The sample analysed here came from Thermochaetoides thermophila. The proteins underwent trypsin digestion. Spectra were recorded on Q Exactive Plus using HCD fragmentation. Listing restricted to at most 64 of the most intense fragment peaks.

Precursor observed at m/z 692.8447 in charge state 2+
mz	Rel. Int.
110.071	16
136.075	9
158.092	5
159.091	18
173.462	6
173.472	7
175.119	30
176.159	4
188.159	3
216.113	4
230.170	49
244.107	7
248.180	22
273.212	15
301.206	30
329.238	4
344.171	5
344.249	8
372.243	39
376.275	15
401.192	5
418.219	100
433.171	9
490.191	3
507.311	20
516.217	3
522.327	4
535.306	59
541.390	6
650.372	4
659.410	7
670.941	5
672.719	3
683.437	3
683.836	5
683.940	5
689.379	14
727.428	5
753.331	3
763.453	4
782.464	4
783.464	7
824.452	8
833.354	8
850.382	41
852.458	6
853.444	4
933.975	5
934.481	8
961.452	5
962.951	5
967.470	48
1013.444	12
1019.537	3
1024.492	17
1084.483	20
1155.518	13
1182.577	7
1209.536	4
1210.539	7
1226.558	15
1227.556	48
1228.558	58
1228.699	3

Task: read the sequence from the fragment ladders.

Precursor at m/z 692.8447 and 2+, hence neutral mass 1383.675 Da.

y ladder, read from the C-terminal end, beginning with water plus a proton (19.018):
y1 175.119: +156.101 = R
y3 418.219: +243.100 = possibly D + Q, or E + N, or G + W
y? 753.331: +335.112 = an unassigned stretch
y? 850.382: +97.051 = P
y? 1013.444: +163.062 = Y
y? 1084.483: +71.039 = A
Taking the last y ion from MH+ leaves 300.20 = A with the terminal +229.16

b ions read from the N-terminal end; the starting point is a proton (1.007):
b1 301.206: +300.199 = A with the terminal +229.16
b2 372.243: +71.037 = A
b3 535.306: +163.063 = Y
b5 689.379: +154.073 = possibly G + P
b7 967.470: +278.091 = possibly D + Y, or F + M, or M + M(+15.99)
b8 1024.492: +57.022 = G
Final b -> MH+ less water: 342.18 = possibly R + W

b 689.379 plus y 753.331 differs from the neutral mass plus two protons by 57.02 = G
b 1024.492 plus y 175.119 differs from the neutral mass plus two protons by 186.08 = W

The steps fix [TMT6plex]-AAYPG[gap 278.091]GWR, where a mass stands for residues that they leave open.

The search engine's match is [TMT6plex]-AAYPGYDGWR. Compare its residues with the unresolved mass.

YD weighs 278.090, for the gap of 278.091.
Peptide mass: 1383.677 Da (calculated).

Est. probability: 99%
Labelled peaks: Imm-Y (136.075), y1-NH3 (158.092), Imm-W (159.091), y1 (175.119), internal GW-CO (216.113), intact tag (230.170), internal GW (244.107), a1 (273.212), b1 (301.206), y2-NH3 (344.171), a2 (344.249), b2 (372.243), y3-NH3 (401.192), y3 (418.219), internal PGYD (433.171), internal PGYDG (490.191), a3 (507.311), y4-NH3 (516.217), b3 (535.306), precursor-H2O 2+ (683.836), b5 (689.379), y6 (753.331), y7-NH3 (833.354), y7 (850.382), b7 (967.470), y8 (1013.444), b8 (1024.492), y9 (1084.483)